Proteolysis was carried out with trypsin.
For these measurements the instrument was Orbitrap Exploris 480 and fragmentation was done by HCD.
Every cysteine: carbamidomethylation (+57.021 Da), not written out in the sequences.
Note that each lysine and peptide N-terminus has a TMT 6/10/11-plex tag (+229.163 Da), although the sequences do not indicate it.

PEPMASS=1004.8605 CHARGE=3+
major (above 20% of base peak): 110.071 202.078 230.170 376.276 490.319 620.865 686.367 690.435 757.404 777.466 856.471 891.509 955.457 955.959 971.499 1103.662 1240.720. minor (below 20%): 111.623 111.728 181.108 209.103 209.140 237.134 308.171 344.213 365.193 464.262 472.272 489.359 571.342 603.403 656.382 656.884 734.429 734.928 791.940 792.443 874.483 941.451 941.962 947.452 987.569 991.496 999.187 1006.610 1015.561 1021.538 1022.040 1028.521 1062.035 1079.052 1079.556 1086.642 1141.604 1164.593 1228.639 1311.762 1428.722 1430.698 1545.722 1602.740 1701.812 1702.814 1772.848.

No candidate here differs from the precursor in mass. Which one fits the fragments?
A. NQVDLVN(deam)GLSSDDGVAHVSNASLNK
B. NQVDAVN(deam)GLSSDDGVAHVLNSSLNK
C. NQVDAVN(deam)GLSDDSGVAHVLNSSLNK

B (NQVDAVN(deam)GLSSDDGVAHVLNSSLNK). Matched b and y fragment ions: 8 for A, 31 for B and 29 for C.

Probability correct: 0.99
Annotation: imm. H (110.071), internal AH-CO (181.108), internal AH (209.103), internal HV-CO (209.140), whole tag (230.170), internal HV (237.134), internal VAH (308.171), b1 (344.213), internal GVAH (365.193), y1 (376.276), internal HVLN (464.262), b2 (472.272), y2 (490.319), b3 (571.342), y3 (603.403), y9^2 (620.865), y10^2 (656.382), y10^2 13C (656.884), b4 (686.367), y4 (690.435), y12^2 (734.429), y12^2 13C (734.928), b5 (757.404), y5 (777.466), y13^2 (791.940), y13^2 13C (792.443), b6 (856.471), y6-NH3 (874.483), y6 (891.509), b17^2 (955.457), b17^2 13C (955.959), b7 (971.499), y7-NH3 (987.569), precursor-NH3^3 (999.187), y18^2 (1021.538), y18^2 13C (1022.040), b8 (1028.521), y19^2 (1079.052), y19^2 13C (1079.556), y8-NH3 (1086.642), y8 (1103.662), b9 (1141.604), b10 (1228.639), y9 (1240.720), y10 (1311.762), b12 (1430.698), b13 (1545.722), b14 (1602.740), b15 (1701.812), b15 13C (1702.814), b16 (1772.848)